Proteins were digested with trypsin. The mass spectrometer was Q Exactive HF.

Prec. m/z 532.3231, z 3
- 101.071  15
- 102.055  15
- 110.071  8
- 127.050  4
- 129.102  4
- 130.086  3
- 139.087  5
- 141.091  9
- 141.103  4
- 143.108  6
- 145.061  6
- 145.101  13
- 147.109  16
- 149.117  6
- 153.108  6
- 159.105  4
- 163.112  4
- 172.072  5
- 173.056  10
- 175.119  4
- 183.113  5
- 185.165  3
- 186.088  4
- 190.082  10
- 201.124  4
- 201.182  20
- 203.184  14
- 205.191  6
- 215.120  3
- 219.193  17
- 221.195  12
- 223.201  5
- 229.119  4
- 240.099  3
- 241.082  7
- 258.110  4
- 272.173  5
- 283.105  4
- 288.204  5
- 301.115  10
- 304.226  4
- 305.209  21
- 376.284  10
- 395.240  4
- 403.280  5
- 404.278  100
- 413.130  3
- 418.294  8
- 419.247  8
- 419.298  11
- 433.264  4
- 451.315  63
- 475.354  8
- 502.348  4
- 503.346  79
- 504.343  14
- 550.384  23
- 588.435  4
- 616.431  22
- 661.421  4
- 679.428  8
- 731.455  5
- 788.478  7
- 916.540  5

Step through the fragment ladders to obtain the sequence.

The precursor at m/z 532.3231, charge 3+, has a neutral mass of 1593.947 Da.

Series: y; read from: C-terminus; start: water plus a proton (19.018):
y1 451.315: +432.297 = K(+304.21)
y2 550.384: +99.069 = V
y3 679.428: +129.044 = E
MH+ - last y ion: 915.53 = a stretch of undetermined residues

The b series is read from the N-terminus and starts from a proton (1.007):
b1 404.278: +403.271 = V with the terminal +304.21
b2 503.346: +99.068 = V
b3 616.431: +113.085 = L/I
b4 731.455: +115.024 = perhaps D
b5 788.478: +57.023 = G
b6 916.540: +128.062 = Q
Between the last b ion and the whole peptide (MH+ - H2O): 660.40 = a stretch of undetermined residues

These singly charged ions give only part of the sequence: (itraq8)-VVL[115.024]GQEVK(itraq8). L = Leu or Ile.

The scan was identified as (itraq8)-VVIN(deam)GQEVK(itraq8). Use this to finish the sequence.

The gap of 115.024 is N(deam), calculated 115.027.
Peptide mass: 1593.955 Da (calculated).

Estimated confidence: secure
What each peak is: 101.071 Imm-Q, 102.055 Imm-E, 145.061 int. N(deam)G-CO, 173.056 int. N(deam)G, 186.088 int. GQ, 201.124 int. IN(deam)-CO, 229.119 int. IN(deam), 240.099 int. QE-H2O, 258.110 int. QE, 301.115 int. N(deam)GQ, 305.209 tag ion, 376.284 a1, 395.240 y4-H2O(2+), 404.278 b1, 451.315 y1, 475.354 a2, 503.346 b2, 550.384 y2, 588.435 a3, 616.431 b3, 661.421 y3-H2O, 679.428 y3, 731.455 b4, 788.478 b5, 916.540 b6